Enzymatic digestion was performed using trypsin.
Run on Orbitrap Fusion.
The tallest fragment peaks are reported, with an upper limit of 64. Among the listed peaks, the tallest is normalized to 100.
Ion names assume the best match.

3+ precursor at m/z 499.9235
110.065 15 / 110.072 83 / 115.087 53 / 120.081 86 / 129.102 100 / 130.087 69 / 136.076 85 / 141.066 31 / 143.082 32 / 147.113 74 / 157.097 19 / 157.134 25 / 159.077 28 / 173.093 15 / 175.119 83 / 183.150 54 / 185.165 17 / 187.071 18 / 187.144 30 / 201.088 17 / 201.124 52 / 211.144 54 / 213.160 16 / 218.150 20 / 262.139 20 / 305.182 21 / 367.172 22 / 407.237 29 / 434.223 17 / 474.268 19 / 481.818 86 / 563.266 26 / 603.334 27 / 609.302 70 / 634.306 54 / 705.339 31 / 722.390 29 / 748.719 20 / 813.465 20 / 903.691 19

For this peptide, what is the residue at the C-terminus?
It is lysine (K).

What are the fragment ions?
147.113 is y1; 218.150 is y2; 305.182 is y3; 434.223 is y4; 563.266 is y5; 634.306 is y6; 705.339 is y7; 159.077 is b2; 367.172 is b4; 609.302 is b6; 722.390 is b7; 129.102 is y1-H2O; 130.087 is y1-NH3; 201.124 is y2-NH3; 141.066 is b2-H2O; 110.072 is H immonium

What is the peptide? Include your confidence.
SAHALELAAAEESAK
Confidence in the match: almost certain